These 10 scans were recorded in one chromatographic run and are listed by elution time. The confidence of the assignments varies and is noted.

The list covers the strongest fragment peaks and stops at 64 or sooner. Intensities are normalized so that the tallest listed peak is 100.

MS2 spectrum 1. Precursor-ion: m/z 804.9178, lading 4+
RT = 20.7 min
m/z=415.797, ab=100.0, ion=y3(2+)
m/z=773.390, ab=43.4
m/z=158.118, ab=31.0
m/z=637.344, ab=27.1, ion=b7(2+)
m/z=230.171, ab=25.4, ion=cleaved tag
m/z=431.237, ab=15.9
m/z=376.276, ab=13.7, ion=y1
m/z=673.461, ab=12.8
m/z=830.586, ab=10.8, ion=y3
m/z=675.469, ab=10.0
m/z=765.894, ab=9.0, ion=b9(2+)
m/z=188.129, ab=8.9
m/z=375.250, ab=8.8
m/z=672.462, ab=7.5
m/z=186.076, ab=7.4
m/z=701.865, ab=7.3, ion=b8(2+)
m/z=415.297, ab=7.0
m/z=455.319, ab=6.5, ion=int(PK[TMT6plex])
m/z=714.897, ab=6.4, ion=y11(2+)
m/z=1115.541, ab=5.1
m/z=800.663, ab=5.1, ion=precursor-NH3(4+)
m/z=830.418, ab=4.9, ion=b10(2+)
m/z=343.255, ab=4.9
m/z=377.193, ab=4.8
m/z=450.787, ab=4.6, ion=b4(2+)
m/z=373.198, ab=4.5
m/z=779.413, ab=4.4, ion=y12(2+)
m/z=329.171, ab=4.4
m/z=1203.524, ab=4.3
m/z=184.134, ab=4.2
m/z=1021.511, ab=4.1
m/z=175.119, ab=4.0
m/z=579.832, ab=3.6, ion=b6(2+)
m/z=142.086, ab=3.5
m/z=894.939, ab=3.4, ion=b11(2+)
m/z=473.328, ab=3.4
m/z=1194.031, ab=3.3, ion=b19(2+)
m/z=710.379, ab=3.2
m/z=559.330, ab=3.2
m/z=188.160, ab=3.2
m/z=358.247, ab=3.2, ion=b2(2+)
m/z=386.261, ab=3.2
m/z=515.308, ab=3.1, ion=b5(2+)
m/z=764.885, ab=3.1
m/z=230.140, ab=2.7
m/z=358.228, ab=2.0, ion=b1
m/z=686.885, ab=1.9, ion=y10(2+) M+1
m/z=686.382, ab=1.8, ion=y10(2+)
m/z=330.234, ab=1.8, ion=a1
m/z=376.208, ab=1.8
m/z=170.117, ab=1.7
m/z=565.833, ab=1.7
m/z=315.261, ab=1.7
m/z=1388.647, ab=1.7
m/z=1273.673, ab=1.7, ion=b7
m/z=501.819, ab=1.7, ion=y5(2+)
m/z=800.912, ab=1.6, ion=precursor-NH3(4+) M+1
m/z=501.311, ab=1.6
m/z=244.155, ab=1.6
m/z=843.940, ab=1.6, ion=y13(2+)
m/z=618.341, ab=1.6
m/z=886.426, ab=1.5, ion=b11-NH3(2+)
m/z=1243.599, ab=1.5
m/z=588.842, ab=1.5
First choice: [TMT6plex]-QK[TMT6plex]ANEEDEQEEGGD[Dehydrated]GASGDPK[TMT6plex]K[TMT6plex]
ID confidence: weak
Could also be: [TMT6plex]-QK[TMT6plex]ANEEDEQEEGGDGAS[Dehydrated]GDPK[TMT6plex]K[TMT6plex] [very weak]; [TMT6plex]-QK[TMT6plex]ANEEDEQEEGGDGASGD[Dehydrated]PK[TMT6plex]K[TMT6plex] [very weak]
Positional isomers that this scan does not fully resolve.

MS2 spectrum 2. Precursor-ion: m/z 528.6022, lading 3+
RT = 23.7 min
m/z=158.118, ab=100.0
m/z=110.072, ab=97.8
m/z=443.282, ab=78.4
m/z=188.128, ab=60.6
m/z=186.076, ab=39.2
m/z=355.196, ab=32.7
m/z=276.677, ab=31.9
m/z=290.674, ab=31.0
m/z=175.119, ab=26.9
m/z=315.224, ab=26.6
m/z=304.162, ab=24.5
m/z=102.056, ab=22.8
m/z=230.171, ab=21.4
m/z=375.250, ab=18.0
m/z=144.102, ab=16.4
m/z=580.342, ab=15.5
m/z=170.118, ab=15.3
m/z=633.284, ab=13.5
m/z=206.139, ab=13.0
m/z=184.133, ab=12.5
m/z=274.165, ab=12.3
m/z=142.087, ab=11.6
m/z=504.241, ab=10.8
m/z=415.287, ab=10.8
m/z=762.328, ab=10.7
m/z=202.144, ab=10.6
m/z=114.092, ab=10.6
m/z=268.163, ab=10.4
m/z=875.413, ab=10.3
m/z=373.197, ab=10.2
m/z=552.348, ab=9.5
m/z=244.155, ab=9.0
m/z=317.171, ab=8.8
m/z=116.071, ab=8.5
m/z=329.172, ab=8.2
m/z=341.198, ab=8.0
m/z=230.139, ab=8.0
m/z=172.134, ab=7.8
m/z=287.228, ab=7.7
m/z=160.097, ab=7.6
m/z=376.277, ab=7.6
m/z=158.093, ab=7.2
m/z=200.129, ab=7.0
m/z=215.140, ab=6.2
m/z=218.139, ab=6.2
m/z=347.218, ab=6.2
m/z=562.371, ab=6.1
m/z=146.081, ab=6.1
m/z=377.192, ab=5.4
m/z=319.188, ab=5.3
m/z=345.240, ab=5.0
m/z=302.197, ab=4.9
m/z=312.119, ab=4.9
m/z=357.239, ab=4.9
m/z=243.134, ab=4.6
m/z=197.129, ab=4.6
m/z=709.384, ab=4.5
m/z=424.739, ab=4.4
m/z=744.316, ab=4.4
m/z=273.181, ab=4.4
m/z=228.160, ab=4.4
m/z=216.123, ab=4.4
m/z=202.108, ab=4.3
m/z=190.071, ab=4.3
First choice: not identified

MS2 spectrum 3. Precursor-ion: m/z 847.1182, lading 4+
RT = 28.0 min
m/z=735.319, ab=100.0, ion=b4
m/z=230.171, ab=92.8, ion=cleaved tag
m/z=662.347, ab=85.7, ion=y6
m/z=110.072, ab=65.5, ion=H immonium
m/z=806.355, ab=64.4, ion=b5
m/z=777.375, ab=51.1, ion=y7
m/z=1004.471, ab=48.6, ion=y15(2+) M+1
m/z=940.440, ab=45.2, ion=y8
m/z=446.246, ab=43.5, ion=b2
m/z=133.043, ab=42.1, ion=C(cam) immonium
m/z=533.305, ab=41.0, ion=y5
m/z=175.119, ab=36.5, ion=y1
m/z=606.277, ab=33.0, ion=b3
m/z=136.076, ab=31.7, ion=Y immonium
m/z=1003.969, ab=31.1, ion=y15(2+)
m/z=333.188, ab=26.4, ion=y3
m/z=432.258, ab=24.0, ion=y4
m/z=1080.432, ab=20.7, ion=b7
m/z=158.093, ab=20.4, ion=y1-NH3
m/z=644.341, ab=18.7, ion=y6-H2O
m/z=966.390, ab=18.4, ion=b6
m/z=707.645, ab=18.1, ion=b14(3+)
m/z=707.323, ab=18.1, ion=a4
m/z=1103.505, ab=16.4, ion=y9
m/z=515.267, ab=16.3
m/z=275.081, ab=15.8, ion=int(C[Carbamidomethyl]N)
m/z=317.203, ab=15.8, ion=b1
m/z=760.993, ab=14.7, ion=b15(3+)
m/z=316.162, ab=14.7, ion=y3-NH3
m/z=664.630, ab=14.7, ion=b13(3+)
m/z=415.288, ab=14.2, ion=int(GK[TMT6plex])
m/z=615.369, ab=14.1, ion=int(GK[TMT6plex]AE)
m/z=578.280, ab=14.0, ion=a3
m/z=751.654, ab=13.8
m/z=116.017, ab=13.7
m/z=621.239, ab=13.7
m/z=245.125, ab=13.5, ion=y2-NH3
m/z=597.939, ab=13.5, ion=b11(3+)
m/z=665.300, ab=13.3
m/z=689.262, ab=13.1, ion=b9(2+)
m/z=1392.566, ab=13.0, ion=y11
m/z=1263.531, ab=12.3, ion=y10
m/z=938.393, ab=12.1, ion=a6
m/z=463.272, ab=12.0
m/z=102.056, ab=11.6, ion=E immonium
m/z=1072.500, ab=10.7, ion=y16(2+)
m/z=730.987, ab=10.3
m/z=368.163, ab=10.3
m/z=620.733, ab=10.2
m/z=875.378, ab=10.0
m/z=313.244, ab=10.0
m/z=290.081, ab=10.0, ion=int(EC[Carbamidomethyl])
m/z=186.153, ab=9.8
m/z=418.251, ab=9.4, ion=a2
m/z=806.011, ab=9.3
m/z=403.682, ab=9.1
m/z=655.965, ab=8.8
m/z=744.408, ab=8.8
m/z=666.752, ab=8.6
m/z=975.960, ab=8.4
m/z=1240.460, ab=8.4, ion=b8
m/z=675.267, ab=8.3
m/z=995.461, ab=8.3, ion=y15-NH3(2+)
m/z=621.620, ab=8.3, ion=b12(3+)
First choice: [TMT6plex]-SEC[Carbamidomethyl]EAC[Carbamidomethyl]NC[Carbamidomethyl]HGK[TMT6plex]AEEC[Carbamidomethyl]YYDETVASR as its M+2 isotope
ID confidence: very strong

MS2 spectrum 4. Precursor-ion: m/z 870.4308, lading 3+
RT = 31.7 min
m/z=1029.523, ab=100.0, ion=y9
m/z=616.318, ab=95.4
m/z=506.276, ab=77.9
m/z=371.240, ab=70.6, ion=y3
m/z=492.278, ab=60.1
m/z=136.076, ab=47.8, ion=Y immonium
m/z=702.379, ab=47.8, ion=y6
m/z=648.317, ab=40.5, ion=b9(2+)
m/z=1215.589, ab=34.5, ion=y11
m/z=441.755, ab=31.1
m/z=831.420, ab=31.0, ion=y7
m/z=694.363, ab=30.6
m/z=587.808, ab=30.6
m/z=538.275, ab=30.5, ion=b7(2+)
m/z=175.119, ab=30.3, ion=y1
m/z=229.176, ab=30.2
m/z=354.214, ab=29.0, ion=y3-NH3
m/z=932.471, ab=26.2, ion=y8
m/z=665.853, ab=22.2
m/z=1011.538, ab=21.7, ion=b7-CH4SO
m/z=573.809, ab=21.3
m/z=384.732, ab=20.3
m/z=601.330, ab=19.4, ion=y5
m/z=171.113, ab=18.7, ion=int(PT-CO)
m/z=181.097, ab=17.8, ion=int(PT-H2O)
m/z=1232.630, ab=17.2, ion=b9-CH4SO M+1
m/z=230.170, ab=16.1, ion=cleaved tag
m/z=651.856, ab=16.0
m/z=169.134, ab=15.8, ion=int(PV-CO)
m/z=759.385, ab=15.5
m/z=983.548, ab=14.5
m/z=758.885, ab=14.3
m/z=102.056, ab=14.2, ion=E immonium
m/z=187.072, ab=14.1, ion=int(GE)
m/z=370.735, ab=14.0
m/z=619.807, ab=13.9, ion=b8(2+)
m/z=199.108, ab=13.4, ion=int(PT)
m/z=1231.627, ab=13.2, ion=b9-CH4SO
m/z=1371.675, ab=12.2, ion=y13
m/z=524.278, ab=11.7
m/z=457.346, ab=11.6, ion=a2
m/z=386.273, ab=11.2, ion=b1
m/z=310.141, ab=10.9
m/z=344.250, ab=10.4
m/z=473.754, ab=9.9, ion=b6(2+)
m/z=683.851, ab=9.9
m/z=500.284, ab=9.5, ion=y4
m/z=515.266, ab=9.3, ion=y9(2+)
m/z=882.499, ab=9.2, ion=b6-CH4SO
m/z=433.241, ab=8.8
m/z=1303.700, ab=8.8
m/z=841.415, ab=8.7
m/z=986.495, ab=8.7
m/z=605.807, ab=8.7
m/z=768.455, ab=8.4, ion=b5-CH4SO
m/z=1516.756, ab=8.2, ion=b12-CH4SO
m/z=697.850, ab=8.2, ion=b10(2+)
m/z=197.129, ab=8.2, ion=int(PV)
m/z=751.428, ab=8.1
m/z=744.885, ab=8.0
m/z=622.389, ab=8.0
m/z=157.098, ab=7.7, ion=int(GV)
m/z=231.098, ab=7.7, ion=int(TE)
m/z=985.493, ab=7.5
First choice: [TMT6plex]-RVM[Oxidation]AENEYGVGEPTETTEPVR
ID confidence: very strong

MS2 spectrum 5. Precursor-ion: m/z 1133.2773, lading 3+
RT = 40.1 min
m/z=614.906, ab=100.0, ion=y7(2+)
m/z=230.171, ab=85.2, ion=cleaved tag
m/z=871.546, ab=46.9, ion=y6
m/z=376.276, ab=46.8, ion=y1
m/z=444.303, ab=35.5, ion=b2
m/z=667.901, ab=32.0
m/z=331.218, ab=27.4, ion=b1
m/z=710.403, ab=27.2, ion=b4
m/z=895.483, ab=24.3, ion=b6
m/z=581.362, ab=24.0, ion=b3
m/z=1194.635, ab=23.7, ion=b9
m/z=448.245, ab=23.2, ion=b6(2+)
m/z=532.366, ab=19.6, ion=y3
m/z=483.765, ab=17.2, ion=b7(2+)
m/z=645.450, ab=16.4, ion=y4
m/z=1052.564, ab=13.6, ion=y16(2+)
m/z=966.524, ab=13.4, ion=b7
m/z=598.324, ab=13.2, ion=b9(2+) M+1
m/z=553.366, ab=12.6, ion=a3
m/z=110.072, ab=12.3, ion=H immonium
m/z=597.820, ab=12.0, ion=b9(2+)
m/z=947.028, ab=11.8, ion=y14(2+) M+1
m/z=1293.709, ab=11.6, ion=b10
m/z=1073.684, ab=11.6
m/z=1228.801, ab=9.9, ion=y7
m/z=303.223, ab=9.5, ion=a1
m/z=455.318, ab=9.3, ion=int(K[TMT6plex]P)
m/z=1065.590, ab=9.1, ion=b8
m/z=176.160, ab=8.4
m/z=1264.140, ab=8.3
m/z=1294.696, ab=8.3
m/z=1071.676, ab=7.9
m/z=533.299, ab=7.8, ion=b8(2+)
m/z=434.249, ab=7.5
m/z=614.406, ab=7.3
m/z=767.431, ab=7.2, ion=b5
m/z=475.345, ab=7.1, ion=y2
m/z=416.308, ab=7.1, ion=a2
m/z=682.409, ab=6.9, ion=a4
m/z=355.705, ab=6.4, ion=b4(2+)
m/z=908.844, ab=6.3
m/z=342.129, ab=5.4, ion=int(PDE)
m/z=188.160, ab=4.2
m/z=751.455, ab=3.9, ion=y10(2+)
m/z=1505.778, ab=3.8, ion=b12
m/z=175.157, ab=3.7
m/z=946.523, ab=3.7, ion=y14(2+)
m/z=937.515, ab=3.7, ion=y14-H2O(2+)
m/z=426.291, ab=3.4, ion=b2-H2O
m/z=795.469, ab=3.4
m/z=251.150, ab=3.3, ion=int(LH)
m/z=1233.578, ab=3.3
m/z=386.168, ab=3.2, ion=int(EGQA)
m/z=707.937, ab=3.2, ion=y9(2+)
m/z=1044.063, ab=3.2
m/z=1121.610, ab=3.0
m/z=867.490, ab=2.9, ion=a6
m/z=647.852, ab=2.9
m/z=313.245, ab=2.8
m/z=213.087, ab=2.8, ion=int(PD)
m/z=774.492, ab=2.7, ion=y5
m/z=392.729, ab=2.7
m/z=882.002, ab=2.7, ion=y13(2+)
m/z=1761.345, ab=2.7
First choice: [TMT6plex]-TLHEGQAVEVPDESSSSADK[TMT6plex]PELGVK[TMT6plex] as its M+1 isotope
ID confidence: very strong

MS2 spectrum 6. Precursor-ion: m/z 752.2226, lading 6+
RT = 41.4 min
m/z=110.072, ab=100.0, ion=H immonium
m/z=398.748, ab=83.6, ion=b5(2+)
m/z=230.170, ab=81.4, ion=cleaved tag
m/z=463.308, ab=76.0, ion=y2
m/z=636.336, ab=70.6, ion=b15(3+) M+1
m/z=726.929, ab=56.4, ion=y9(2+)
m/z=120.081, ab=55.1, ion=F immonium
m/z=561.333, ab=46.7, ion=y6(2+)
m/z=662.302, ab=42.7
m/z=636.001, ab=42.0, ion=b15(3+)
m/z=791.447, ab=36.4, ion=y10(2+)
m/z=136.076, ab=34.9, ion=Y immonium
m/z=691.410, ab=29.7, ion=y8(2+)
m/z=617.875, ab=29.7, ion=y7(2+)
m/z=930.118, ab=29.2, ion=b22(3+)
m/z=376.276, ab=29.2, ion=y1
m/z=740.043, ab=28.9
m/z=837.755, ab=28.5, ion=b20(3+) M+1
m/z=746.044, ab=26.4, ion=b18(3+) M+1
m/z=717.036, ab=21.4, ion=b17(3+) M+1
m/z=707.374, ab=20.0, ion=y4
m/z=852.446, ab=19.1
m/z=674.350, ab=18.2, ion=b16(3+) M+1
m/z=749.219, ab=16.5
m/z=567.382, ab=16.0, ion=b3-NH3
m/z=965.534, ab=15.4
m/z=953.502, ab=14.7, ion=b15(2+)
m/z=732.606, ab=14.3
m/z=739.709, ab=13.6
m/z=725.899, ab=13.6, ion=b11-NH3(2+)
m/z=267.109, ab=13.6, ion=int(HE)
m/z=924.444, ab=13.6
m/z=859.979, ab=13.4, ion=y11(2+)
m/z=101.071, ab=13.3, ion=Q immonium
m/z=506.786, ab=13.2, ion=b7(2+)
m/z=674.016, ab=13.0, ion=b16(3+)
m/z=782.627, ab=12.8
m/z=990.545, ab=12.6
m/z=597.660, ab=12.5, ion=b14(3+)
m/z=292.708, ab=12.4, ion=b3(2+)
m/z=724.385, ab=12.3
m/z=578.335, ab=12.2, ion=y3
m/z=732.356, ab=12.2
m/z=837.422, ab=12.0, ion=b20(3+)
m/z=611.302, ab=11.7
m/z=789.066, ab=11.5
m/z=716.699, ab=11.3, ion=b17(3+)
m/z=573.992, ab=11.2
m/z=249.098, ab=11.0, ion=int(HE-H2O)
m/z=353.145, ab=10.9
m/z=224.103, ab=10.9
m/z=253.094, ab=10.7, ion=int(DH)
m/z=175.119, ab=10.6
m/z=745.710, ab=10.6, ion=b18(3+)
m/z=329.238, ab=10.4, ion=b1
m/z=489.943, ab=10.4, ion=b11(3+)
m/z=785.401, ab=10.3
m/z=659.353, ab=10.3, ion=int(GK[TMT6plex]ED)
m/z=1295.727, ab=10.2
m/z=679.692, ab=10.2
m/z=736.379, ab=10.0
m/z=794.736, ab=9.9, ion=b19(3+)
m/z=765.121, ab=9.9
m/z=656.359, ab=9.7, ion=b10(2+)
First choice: [TMT6plex]-VVRPDSELGERPPEDNQSFQYDHEAFLGK[TMT6plex]EDSK[TMT6plex] as its M+2 isotope
ID confidence: very strong

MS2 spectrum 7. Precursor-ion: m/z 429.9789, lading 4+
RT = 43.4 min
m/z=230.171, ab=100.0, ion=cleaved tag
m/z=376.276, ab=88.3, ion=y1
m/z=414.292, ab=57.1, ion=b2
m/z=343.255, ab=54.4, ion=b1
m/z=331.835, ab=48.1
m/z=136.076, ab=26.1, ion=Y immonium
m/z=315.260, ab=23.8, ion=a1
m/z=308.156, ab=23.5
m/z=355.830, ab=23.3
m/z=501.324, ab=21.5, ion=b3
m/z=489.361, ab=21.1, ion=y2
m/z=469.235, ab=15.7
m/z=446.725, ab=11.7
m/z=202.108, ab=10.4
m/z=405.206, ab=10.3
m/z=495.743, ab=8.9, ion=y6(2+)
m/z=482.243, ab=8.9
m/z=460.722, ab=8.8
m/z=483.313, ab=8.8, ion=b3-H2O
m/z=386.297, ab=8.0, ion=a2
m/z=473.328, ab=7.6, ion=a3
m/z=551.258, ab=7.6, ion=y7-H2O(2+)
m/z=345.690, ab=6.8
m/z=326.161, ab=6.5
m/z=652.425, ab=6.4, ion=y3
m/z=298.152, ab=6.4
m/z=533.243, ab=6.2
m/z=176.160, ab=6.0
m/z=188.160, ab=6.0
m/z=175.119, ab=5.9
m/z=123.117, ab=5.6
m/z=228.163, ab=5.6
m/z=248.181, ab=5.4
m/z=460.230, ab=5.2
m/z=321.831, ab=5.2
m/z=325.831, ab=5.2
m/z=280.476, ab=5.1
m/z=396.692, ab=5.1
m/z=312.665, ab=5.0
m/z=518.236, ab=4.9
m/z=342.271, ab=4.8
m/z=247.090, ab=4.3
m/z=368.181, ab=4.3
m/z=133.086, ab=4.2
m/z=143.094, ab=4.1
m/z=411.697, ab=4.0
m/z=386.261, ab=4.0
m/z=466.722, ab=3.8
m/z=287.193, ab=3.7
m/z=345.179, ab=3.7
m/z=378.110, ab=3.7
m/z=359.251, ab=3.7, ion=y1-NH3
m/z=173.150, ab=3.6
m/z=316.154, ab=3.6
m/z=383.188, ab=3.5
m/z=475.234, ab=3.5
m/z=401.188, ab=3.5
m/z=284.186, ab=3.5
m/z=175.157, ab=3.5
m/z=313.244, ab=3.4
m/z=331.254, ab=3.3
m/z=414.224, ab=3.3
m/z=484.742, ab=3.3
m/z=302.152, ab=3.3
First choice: [TMT6plex]-IASPEGQDYLK[TMT6plex] plus a calcium ion in place of two protons (+37.947 Da), site not determined
ID confidence: strong

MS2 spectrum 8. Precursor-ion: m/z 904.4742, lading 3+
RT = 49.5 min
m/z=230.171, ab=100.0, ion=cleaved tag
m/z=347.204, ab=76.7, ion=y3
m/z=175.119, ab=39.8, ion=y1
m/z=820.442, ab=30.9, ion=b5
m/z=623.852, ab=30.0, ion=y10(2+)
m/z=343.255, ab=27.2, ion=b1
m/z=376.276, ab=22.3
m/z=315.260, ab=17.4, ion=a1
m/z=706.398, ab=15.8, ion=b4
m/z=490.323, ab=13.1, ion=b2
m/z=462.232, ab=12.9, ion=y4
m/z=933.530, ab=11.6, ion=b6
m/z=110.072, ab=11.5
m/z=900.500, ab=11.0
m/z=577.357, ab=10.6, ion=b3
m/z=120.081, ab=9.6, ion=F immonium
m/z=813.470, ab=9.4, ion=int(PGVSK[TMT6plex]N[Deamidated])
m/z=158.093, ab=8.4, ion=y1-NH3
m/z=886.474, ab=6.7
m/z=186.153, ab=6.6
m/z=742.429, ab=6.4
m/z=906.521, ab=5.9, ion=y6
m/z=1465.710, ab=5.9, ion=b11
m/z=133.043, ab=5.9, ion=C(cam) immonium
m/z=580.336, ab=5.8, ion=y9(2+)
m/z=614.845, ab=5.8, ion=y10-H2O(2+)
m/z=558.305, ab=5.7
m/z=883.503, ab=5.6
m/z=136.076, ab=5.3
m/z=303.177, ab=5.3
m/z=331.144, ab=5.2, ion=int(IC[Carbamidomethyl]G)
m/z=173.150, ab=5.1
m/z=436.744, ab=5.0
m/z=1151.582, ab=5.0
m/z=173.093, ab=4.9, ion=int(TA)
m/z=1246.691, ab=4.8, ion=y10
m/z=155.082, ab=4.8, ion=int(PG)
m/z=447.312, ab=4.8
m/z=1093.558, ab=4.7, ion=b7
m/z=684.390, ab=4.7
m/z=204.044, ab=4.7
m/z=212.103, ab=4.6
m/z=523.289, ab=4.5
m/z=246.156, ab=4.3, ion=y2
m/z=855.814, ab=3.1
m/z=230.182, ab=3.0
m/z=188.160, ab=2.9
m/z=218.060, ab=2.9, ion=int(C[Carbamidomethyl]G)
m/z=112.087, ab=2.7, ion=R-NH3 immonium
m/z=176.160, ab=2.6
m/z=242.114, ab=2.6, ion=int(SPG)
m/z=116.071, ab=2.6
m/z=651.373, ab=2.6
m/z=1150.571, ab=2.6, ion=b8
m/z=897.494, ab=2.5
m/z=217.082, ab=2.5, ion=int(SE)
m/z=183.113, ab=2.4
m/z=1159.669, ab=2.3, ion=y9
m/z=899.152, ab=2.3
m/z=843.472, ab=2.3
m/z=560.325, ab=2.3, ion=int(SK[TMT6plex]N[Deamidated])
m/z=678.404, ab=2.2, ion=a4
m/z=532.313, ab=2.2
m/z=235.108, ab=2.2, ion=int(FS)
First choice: [TMT6plex]-IFSENIC[Carbamidomethyl]GLSDSPGVSK[TMT6plex]N[Deamidated]TAR
ID confidence: very strong

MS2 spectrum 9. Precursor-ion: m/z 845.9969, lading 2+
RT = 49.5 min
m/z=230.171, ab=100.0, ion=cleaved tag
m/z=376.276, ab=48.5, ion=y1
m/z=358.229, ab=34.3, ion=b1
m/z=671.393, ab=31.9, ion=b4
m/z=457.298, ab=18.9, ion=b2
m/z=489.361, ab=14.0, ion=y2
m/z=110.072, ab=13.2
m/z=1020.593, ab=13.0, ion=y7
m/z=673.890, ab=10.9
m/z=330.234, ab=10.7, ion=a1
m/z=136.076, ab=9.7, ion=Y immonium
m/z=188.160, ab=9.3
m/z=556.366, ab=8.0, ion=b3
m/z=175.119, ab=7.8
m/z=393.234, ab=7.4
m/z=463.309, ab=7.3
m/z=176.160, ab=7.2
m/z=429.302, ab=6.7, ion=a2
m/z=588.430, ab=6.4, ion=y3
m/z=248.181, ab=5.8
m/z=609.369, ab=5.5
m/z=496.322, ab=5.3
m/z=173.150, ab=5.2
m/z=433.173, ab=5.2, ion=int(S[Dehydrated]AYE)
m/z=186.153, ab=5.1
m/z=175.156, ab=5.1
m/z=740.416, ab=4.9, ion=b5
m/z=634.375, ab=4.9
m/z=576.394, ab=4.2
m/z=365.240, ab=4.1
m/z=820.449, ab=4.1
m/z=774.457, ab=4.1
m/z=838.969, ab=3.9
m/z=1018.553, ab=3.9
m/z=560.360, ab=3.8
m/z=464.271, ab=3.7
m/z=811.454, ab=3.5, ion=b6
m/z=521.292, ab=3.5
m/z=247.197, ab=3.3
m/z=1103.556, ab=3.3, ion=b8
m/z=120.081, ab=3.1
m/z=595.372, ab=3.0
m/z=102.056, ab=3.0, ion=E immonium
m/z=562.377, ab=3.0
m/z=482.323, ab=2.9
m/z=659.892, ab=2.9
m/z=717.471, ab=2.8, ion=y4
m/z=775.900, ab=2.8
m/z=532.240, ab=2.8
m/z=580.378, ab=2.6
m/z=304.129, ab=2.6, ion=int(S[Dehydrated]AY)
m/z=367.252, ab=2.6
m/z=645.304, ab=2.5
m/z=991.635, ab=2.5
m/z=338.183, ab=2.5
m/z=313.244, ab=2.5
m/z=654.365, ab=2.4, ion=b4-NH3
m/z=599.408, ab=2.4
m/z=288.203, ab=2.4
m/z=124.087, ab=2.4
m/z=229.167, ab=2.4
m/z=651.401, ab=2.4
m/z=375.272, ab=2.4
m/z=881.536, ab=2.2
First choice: [TMT6plex]-QVVDS[Dehydrated]AYEVIK[TMT6plex]
ID confidence: strong

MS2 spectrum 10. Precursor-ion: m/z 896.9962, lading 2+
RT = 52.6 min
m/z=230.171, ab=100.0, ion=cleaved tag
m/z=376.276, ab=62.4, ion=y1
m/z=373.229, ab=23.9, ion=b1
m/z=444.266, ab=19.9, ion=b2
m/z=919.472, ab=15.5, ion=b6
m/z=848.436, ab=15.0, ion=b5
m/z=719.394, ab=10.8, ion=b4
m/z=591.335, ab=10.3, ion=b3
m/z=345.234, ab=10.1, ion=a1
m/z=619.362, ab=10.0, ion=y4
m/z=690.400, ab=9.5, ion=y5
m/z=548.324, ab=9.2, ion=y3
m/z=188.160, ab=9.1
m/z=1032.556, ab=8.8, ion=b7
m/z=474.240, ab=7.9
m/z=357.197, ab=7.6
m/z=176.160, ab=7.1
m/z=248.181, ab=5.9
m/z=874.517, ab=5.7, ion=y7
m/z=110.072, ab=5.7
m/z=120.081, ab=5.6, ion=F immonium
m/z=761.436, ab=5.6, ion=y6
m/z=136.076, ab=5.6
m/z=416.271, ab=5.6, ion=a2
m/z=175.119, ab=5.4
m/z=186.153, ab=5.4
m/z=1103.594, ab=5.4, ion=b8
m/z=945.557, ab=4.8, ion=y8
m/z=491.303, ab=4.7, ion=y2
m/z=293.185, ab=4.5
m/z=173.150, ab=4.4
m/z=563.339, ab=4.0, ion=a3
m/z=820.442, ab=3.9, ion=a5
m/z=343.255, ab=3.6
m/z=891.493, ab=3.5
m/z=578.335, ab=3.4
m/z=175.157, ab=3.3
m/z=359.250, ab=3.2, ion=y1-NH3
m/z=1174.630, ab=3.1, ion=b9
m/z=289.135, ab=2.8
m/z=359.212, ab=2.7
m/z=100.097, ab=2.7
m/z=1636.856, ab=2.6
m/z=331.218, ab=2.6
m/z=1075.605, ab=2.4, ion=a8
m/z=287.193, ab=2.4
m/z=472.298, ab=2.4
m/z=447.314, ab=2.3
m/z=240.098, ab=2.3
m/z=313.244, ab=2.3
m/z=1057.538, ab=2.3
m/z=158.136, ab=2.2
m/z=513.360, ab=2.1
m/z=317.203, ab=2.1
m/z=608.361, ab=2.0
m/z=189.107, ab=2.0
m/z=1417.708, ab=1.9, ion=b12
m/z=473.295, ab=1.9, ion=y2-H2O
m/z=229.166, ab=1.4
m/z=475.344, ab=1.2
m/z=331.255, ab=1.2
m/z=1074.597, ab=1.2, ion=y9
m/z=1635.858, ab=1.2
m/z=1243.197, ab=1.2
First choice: [TMT6plex]-E[Methyl]AFQEALAAAGDK[TMT6plex]
ID confidence: strong

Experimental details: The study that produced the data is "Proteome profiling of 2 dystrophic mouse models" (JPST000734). Species sampled: Mus musculus. Conditions of this sample: strain: C57BL/6 background; material: tibialis anterior muscle; health: mixed: healthy and Duchenne muscular dystrophy models; time: 16 weeks of age; multiplexed genotypes: wild type, mdx, mdx52 (3 mice each); fraction: IEF fraction 41. Protein cleavage by trypsin. The measurements used Q Exactive as the mass spectrometer and HCD for fragmentation.